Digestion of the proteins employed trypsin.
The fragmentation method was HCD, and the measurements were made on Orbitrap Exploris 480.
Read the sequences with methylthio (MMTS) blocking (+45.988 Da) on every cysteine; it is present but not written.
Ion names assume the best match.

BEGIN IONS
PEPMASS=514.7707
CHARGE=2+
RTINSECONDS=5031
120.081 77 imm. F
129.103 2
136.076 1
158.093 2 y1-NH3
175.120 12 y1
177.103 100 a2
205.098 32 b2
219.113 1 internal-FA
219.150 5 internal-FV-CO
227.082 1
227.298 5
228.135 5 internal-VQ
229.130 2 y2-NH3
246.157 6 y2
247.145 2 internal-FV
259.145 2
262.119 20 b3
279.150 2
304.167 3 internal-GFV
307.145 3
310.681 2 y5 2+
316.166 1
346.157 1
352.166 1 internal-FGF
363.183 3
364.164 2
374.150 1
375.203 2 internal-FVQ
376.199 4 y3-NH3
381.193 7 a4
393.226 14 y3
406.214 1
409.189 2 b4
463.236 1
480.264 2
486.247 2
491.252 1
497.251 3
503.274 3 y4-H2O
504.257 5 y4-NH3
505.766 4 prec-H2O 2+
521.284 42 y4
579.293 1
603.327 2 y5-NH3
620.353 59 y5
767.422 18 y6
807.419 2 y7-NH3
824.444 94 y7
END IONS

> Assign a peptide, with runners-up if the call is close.
GFGFVQFAR
Assignment confidence: confident
Lower-ranked matches: none in contention

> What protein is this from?
Splicing factor, CC1-like protein (At2g16940, F4ILE1), residues 375 to 383 (shared; other genes: 3).